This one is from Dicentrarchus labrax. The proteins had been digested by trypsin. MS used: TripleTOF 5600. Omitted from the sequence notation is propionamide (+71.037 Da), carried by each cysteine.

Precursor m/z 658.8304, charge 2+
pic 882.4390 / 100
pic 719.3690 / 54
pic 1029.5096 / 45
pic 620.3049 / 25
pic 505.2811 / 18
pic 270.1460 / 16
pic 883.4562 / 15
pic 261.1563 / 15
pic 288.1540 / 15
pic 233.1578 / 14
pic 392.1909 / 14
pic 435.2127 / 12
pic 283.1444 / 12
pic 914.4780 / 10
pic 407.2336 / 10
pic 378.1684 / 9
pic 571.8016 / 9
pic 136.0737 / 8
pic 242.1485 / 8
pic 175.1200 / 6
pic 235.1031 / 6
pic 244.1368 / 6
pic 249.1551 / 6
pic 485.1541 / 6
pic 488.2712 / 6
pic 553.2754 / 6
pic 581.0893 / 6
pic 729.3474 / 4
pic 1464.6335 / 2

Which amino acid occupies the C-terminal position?
K, lysine.

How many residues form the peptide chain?
12 amino acid residues.

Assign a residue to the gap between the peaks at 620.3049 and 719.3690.
For a gap of 99.0641, the match is valine (V), with residue mass 99.0684.

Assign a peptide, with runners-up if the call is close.
SSLFYVDLMGGK - 99%

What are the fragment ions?
136.0737,imm Y
261.1563,y3
270.1460,b3-18
288.1540,b3
378.1684,internal YVD
392.1909,y4
505.2811,y5
571.8016,y10^2
620.3049,y6
719.3690,y7
882.4390,y8
1029.5096,y9

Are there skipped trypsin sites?
Count: 0.

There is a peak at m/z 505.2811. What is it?
The peak at m/z 505.2811 belongs to y5, i.e. the last 5 residues (LMGGK), charge 1+.